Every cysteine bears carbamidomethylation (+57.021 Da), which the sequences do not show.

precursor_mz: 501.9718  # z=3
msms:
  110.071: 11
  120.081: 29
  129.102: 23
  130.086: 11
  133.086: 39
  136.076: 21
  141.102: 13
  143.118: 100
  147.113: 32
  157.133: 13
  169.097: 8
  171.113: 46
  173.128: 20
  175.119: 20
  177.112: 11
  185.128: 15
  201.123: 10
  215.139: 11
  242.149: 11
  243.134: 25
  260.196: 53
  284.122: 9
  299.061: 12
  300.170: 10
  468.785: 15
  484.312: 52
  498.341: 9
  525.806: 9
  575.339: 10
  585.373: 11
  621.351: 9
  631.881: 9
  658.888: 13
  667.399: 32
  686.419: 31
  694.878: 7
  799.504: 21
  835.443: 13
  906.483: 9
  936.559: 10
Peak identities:
* 175.119 = y1 +R
* 498.341 = y4 +PLL
* 585.373 = y5 +S
* 686.419 = y6 +T
* 799.504 = y7 +L
* 936.559 = y8 +H
* 468.785 = y8^2+
* 525.806 = y9^2+ +N
* 575.339 = y10^2+ +V
* 631.881 = y11^2+ +L
* 667.399 = y12^2+ +A
* 171.113 = b2 +AV
* 242.149 = b3 +A
* 658.888 = y12-NH3^2+
* 143.118 = a2
* 157.133 = internal-AL-CO
* 185.128 = internal-AL
* 215.139 = internal-LT
* 110.071 = immonium H
Best candidate: AVALVNHLTSPLLR
Match confidence: 99%
Alternative assignments: none found
Modified residues: none; Monoisotopic mass: 1502.8933 Da; Share of listed intensity explained: 49%; Bonds covered: 10 of 13; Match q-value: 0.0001; Neutral mass: 1502.894 Da; Stretches of unproven order: A1-V2, P11-L13

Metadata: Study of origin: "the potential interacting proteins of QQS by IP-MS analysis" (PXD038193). The sample under study is from Arabidopsis thaliana. Conditions of this sample: material: anthers; time: flower stage 12-15; genotype: QQS overexpression (35S:QQS-Flag); extract: anti-FLAG immunoprecipitation. The protease here was trypsin. Acquisition details: instrument LTQ, fragmentation HCD.